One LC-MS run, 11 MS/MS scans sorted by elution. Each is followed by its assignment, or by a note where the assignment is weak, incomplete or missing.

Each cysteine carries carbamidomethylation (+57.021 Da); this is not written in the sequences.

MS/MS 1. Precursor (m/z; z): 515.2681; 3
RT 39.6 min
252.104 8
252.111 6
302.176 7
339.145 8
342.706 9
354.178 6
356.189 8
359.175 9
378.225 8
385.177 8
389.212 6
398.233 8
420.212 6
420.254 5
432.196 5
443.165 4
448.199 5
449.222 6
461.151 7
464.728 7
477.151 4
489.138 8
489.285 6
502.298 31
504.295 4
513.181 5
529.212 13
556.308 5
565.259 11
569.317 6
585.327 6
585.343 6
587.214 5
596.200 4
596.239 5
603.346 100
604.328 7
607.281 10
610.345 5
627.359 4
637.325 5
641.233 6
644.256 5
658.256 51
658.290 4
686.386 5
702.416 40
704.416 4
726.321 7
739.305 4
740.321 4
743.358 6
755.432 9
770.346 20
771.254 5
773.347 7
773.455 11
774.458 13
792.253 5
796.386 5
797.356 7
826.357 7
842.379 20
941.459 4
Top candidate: NHYNELAVTLNQK
Confidence: 99%
Could also be: none close
Peak labels: 252.11 [b2], 302.18 [y5²⁺], 342.71 [y6-H2O²⁺], 378.23 [y7-H2O²⁺], 389.21 [y3], 502.30 [y4], 529.21 [b4], 556.31 [y10-H2O²⁺], 585.34 [y5-H2O], 603.35 [y5], 641.23 [b5-NH3], 658.26 [b5], 702.42 [y6], 755.43 [y7-H2O], 773.46 [y7], 842.38 [b7], 941.46 [b8]

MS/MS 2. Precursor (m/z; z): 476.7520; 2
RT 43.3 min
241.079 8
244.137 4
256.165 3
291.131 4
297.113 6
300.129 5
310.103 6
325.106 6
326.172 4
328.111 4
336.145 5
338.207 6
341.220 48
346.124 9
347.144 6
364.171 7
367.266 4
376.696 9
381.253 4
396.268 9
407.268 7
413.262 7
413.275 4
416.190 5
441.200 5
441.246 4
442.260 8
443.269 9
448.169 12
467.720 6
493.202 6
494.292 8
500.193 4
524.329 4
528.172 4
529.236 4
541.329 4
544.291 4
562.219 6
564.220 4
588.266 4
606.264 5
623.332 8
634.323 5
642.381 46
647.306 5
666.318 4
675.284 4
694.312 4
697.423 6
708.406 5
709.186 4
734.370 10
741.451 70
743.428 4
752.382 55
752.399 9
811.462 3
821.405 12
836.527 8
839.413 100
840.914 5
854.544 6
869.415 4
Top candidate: ISEESFLK
Confidence: 99%
Could also be: none close
Peak labels: 328.11 [internal-SEE-H2O], 346.12 [internal-SEE], 376.70 [y6²⁺], 407.27 [y3], 441.20 [b4-H2O], 494.29 [y4], 623.33 [y5], 734.37 [y6-H2O], 752.38 [y6], 821.41 [y7-H2O], 839.41 [y7]
Another precursor seems to contribute: VLVTVTPPK (2+), giving 341.22 [y3], 413.28 [b4], 642.38 [y6], 741.45 [y7]

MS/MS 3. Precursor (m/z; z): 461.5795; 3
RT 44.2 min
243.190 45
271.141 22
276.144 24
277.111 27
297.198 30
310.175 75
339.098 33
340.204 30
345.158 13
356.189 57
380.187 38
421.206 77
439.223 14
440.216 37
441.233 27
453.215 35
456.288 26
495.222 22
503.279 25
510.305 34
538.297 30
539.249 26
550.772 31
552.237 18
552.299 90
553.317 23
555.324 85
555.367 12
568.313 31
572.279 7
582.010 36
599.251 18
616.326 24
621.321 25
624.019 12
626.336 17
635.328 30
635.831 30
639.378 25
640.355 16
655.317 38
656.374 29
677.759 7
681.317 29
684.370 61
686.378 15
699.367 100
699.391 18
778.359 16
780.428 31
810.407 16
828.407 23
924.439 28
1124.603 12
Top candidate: LKAGANEFLEYK
Confidence: 99%
Could also be: none close
Peak labels: 310.18 [y2], 421.21 [y3-H2O], 439.22 [y3], 538.30 [b6-NH3], 552.30 [y4], 555.32 [b6], 635.33 [y11²⁺], 635.83 [y11²⁺ 13C], 656.37 [a7], 684.37 [b7], 699.37 [y5], 810.41 [y6-H2O], 828.41 [y6], 924.44 [y7-H2O]

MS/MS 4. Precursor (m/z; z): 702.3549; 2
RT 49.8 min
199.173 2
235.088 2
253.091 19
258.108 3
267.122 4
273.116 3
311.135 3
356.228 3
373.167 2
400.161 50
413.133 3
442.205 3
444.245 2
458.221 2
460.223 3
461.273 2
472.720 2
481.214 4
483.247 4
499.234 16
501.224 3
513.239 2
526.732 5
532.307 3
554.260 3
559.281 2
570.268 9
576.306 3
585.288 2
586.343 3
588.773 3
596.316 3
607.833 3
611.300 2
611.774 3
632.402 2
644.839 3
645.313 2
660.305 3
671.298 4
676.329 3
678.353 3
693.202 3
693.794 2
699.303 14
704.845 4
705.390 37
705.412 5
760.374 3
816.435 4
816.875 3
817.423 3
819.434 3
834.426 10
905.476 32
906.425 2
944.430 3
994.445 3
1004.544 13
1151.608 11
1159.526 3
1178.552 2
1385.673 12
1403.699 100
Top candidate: DHFVAEPFSQVK
Confidence: 99%
Could also be: none close
Peak labels: 253.09 [b2], 356.23 [y3-H2O], 400.16 [b3], 444.25 [y4-NH3], 461.27 [y4], 481.21 [b4-H2O], 499.23 [b4], 570.27 [b5], 576.31 [y10²⁺], 644.84 [y11²⁺], 699.30 [b6], 705.39 [y6], 816.44 [y7-H2O], 817.42 [y7-NH3], 834.43 [y7], 905.48 [y8], 1004.54 [y9], 1151.61 [y10], 1403.70 [prec]

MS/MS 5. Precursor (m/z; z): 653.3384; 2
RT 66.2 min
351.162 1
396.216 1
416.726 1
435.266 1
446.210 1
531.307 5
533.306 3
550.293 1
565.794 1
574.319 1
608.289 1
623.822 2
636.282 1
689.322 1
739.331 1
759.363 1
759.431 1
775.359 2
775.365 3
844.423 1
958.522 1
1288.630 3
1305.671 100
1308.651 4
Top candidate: NRLEFDLGWR
Confidence: 60%
Could also be: none close
Peak labels: 531.31 [y4], 775.37 [b6], 1305.67 [prec]

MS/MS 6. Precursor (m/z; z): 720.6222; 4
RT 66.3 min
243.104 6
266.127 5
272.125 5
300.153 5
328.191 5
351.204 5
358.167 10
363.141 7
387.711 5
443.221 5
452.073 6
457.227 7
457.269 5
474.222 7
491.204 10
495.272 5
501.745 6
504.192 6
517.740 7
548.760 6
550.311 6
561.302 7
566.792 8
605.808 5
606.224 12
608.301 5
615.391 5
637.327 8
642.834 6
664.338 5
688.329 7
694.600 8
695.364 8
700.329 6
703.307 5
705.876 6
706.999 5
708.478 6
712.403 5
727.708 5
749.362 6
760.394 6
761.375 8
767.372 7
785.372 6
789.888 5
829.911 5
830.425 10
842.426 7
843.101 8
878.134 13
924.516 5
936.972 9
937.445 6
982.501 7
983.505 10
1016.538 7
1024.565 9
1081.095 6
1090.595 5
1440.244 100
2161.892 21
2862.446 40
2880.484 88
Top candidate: (pyro)-QHNQDLINSSKDLTVLTTKGAENLEK
Confidence: 90%
Could also be: none close
Peak labels: 363.14 [b3], 491.20 [b4], 495.27 [y9²⁺], 606.22 [b5], 760.39 [y7], 829.91 [b15-H2O²⁺], 830.43 [b15-NH3²⁺], 936.97 [b17-H2O²⁺], 1024.57 [y19²⁺], 1081.10 [y20²⁺], 1090.60 [y10]

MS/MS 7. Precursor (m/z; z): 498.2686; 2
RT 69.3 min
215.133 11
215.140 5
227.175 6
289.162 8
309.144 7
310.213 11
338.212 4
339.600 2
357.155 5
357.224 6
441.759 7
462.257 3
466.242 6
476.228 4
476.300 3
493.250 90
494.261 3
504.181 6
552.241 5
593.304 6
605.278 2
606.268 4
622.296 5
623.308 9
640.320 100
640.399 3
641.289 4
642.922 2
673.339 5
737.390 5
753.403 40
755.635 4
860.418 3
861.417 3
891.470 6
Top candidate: ELLFGFNR
Confidence: 99%
Could also be: none close
Peak labels: 215.14 [a2], 227.18 [internal-LL], 289.16 [y2], 338.21 [b3-H2O], 476.23 [y4-NH3], 493.25 [y4], 640.32 [y5], 753.40 [y6]

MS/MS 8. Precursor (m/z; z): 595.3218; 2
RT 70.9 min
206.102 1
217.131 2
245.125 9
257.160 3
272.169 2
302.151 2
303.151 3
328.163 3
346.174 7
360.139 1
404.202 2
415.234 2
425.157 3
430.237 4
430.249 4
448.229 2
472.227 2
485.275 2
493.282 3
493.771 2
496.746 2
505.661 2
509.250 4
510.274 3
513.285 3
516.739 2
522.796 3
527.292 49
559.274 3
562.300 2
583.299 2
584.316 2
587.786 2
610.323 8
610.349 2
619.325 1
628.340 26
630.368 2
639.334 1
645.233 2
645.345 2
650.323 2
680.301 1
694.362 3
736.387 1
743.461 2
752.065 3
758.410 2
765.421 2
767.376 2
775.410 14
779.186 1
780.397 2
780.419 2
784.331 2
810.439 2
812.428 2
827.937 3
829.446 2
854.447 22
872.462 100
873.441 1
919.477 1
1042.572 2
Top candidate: FGLPFTPSAPR
Confidence: 99%
Could also be: none close
Peak labels: 272.17 [y2], 328.16 [internal-PFT-H2O], 346.17 [internal-PFT], 415.23 [b4], 430.24 [y4], 493.28 [y9²⁺], 510.27 [y5-NH3], 527.29 [y5], 562.30 [b5], 610.32 [y6-H2O], 628.34 [y6], 645.35 [b6-H2O], 775.41 [y7], 854.45 [y8-H2O], 872.46 [y8], 1042.57 [y10]

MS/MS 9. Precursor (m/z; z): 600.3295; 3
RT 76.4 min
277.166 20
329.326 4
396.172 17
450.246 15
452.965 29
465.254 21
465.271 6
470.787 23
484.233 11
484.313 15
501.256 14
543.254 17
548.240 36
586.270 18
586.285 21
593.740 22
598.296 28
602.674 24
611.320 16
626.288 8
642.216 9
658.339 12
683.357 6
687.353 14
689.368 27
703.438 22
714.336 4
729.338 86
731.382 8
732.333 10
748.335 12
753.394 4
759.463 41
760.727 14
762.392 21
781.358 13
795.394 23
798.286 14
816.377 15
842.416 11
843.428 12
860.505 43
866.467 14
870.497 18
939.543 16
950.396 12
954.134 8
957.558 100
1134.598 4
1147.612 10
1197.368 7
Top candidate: KGWEPMLPTGISEIIK
Confidence: 90%
Could also be: none close
Peak labels: 484.31 [y4-H2O], 598.30 [b5], 729.34 [b6], 759.46 [y7], 842.42 [b7], 860.51 [y8], 939.54 [y9-H2O], 957.56 [y9]

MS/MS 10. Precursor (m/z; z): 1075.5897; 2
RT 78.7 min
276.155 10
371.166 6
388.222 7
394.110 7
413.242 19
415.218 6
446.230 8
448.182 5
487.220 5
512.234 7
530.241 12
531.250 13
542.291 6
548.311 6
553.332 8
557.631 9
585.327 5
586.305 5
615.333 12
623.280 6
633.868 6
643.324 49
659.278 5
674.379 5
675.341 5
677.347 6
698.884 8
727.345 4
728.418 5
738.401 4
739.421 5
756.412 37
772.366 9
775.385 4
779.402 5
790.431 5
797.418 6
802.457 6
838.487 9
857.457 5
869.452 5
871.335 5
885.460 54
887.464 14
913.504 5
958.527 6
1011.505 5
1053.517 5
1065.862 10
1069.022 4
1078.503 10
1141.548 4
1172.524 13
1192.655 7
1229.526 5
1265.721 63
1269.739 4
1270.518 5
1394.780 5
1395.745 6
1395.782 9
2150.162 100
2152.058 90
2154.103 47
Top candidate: ITEADLIEPPIGIITENGVR
Confidence: 45%
Could also be: ITEADLIEPPIGLITENGVR - 45%
Peak labels, taking the likeliest candidate: 413.24 [internal-ADLI], 415.22 [b4], 512.23 [b5-H2O], 530.24 [b5], 615.33 [a6], 643.32 [b6], 675.34 [y6], 728.42 [a7], 738.40 [b7-H2O], 756.41 [b7], 802.46 [y15-NH3²⁺], 857.46 [a8], 885.46 [b8], 958.53 [y9], 1192.66 [b11], 1265.72 [y12], 1394.78 [y13], 2150.16 [prec]

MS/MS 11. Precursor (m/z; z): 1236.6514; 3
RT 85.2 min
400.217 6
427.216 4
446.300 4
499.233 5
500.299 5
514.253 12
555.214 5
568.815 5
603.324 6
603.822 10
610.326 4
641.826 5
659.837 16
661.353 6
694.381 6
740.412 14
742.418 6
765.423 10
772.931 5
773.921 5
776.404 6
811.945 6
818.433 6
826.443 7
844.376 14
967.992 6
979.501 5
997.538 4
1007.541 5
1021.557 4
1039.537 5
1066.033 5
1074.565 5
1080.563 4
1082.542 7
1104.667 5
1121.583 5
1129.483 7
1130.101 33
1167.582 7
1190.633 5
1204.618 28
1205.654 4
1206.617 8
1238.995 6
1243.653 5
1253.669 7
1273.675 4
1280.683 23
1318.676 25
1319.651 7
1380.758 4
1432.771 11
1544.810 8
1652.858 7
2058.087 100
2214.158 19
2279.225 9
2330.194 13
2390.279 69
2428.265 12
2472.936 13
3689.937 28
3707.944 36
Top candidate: GAGTINGSDAPLILVDGVPTDLSLINPNDIATM(ox)SVLK
Confidence: 90%
Could also be: none close
Peak labels: 400.22 [b5], 427.22 [internal-PTDL], 446.30 [y4], 514.25 [b6], 659.84 [y12²⁺], 694.38 [y6], 765.42 [y7], 772.93 [y14²⁺], 844.38 [b10], 1167.58 [b13], 1204.62 [y11], 1205.65 [y23-H2O²⁺], 1280.68 [b14], 1318.68 [y12], 1432.77 [y27²⁺], 1544.81 [y14], 2058.09 [y19], 2214.16 [y21], 2390.28 [b25], 2428.27 [y23], 3707.94 [prec]

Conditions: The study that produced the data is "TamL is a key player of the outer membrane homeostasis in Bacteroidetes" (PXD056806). Sample organism: Flavobacterium johnsoniae. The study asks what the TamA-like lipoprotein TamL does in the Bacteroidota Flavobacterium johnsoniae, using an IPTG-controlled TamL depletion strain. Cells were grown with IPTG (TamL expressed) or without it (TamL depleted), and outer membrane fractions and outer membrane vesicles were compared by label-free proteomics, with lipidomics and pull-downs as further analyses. Sample details: medium: CYE medium. Digest: trypsin. Spectra from timsTOF Pro.